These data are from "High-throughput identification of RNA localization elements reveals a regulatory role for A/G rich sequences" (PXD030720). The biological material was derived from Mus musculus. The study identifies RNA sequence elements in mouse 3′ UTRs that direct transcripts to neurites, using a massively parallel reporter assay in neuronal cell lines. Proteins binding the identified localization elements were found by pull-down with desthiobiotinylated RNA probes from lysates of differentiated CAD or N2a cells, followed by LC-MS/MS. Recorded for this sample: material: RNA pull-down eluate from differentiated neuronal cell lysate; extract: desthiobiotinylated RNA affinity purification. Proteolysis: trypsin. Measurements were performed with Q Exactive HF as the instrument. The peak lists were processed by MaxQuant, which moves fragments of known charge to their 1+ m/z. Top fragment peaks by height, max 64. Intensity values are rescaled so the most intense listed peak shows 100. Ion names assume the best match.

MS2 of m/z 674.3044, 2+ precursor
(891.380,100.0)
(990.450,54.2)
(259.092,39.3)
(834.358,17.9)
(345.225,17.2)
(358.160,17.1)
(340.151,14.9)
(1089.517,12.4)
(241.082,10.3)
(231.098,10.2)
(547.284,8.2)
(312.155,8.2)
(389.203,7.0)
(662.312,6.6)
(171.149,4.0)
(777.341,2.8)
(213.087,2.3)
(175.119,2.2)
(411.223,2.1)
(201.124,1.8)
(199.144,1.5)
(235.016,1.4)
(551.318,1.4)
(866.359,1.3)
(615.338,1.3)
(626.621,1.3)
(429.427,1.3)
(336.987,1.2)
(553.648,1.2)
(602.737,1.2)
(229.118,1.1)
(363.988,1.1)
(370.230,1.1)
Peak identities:
- internal VV-CO, 171.149
- y1, 175.119
- internal VV, 199.144
- internal EV-CO, 201.124
- internal EV, 229.118
- a2, 231.098
- b2-H2O, 241.082
- b2, 259.092
- b3-H2O, 340.151
- y3, 345.225
- b3, 358.160
- y5, 547.284
- y6, 662.312
- y7, 777.341
- y8, 834.358
- y9, 891.380
- y10, 990.450
- y11, 1089.517
Rank 1: EEVVGGDDSDGLR (confidence 0.99)
Mods: none
Elemental formula: C53H86N16O25
Matched intensity: 91%
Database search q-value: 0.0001
From protein: Transcriptional repressor protein YY1 (Yy1, Q00899)
Position in protein: 112-124
Organism: Mus musculus
Precursor neutral mass: 1346.594 Da